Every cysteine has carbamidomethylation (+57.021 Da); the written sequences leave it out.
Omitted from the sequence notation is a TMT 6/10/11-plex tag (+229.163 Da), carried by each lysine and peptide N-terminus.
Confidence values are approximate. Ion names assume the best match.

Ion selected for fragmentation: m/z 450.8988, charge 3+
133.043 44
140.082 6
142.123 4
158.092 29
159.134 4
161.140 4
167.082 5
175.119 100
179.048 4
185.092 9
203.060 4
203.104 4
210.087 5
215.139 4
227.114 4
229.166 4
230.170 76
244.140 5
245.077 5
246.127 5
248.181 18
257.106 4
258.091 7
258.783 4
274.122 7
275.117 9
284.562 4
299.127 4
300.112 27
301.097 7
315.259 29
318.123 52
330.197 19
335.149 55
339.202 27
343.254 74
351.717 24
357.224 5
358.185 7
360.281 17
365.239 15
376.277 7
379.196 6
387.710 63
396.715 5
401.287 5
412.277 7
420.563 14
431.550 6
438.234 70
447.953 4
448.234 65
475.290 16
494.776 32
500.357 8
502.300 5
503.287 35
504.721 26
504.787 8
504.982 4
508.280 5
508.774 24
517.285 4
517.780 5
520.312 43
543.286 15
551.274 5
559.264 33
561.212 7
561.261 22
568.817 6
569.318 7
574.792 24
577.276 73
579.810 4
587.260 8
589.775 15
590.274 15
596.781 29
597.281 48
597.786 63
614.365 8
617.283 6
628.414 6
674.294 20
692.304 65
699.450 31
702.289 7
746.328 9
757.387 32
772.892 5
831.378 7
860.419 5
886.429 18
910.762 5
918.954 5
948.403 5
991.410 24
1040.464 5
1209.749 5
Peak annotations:
* 175.119 = y1
* 335.149 = y2
* 448.234 = y3
* 577.276 = y4
* 692.304 = y5
* 504.721 = y7++
* 343.254 = b1
* 503.287 = b2
* 330.197 = b3++
* 387.710 = b4++
* 508.774 = b6++
* 158.092 = y1-NH3
* 318.123 = y2-NH3
* 559.264 = y4-H2O
* 674.294 = y5-H2O
* 831.378 = y6-NH3
* 991.410 = y7-NH3
* 757.387 = b4-NH3
* 379.196 = b4-NH3++
* 886.429 = b5-NH3
* 315.259 = a1
* 475.290 = a2
* 245.077 = internal DE
* 246.127 = internal LC-CO
* 274.122 = internal LC
* 561.212 = internal CRDE
* 133.043 = imm(C(cam))
* 230.170 = cleaved tag
Proposed peptide: LCRDELCR (high, 99%)
Formula: C51[13C]4H96N17[15N]O17S2; Bond coverage: 7 of 7; Species: Homo sapiens

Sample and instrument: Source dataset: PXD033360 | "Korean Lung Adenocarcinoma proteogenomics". Sample organism: Homo sapiens. The sample: material: lung tissue; clinical group: never-smoker lung adenocarcinoma without EGFR or ALK alteration; extract: tryptic peptides, high-pH reversed-phase fraction, global proteome; fraction: 11. The enzyme used for digestion was trypsin. The instrument was Q Exactive, and the fragmentation method was HCD.